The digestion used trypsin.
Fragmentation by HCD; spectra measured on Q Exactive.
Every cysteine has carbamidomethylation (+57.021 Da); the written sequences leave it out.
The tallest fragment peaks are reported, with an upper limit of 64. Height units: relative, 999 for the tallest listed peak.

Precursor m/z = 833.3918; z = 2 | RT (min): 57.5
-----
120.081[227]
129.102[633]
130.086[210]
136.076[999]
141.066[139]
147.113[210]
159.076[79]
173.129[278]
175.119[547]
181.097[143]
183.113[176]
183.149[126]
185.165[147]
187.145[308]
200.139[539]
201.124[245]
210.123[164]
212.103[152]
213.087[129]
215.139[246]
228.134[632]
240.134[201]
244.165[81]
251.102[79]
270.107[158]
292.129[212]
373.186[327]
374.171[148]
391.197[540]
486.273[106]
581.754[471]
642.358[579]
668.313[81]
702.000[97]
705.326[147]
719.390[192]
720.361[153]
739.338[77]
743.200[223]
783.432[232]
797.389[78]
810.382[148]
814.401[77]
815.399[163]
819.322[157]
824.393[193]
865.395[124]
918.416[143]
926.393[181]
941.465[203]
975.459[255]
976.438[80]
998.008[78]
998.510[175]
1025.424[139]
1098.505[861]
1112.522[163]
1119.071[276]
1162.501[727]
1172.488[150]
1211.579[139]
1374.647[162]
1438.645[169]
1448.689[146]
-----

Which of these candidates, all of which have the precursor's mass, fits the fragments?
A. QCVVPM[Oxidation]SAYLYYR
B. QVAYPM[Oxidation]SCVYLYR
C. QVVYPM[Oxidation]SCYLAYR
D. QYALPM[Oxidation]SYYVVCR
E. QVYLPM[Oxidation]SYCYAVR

The answer is E.

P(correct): 99%
Fragment matches:
136.076 Y immonium
175.119 y1
200.139 a2
210.123 b2-18
228.134 b2
373.186 b3-18
374.171 b3-17
391.197 b3
486.273 b4-18
581.754 y9^2
668.313 y5
824.393 precursor-18^2
918.416 y7
1098.505 y9-64
1162.501 y9
1211.579 y10-64
1374.647 y11-64
1438.645 y11